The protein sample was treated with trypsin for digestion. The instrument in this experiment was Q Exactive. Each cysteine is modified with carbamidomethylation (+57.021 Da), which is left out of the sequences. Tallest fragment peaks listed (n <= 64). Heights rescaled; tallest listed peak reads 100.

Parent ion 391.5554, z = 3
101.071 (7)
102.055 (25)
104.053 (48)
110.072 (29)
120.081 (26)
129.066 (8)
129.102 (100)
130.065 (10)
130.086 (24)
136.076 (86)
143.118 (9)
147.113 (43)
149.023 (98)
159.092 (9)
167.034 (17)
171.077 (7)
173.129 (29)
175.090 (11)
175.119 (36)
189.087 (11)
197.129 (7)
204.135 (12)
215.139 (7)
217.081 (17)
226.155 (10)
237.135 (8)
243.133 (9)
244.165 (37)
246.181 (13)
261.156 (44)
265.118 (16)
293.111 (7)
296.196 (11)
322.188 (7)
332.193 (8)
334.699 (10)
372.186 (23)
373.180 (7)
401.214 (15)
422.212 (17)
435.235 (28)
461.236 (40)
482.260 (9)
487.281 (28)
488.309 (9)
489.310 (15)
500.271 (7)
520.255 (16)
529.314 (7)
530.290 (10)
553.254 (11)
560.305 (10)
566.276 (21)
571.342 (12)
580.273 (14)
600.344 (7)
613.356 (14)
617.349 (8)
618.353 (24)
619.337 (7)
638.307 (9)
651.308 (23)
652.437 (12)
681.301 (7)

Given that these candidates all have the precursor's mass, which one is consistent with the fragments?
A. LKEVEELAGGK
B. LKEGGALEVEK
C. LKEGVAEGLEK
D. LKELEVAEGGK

D.

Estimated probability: 0.98
Fragment annotation: 147.113 [y1], 204.135 [y2], 261.156 [y3], 461.236 [y5], 560.305 [y6], 530.290 [y10++], 613.356 [b5], 129.102 [y1-H2O], 130.086 [y1-NH3], 372.186 [y4-H2O], 102.055 [immonium E]